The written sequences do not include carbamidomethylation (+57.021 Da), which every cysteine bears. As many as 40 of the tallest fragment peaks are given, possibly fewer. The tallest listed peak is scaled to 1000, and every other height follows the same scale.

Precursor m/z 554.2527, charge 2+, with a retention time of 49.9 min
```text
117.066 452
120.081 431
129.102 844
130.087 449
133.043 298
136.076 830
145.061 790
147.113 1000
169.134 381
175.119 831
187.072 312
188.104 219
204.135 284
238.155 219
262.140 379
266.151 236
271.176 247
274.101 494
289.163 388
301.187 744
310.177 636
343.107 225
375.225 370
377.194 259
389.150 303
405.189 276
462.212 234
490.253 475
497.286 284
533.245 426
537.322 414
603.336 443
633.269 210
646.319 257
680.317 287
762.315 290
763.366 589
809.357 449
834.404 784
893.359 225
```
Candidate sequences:
  SGEACLDLDK: 99%
Elemental formula: C44H74N12O19S
Share of listed intensity explained: 44%
Backbone bonds with an ion: 8 of 9
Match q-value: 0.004
Measured neutral mass: 1106.491 Da
Specificity: one end was not made by the enzyme
Residues the ladder does not order: S1-G2
Fragment matches:
ion	m/z
y1+	147.11
y1-H2O+	129.10
b2+	145.06
y7+	834.40
y6+	763.37
b3+	274.10
y4+	490.25
a2+	117.07
y1-NH3+	130.09
y5+	603.34
y2+	262.14
y3+	375.23
int. CLD	389.15
C(cam) immonium	133.04

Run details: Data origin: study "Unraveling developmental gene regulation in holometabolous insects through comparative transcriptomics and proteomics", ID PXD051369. Sample origin: Bombyx mori. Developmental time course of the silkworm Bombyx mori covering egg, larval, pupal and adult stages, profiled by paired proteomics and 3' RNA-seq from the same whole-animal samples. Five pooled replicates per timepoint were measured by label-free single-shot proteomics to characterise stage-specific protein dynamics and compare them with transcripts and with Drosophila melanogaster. Recorded for this sample: material: whole animal; time: egg, freshly laid (white); stage: egg. Protease for the digest: trypsin. The instrument was Orbitrap Exploris 480, and the fragmentation method was HCD.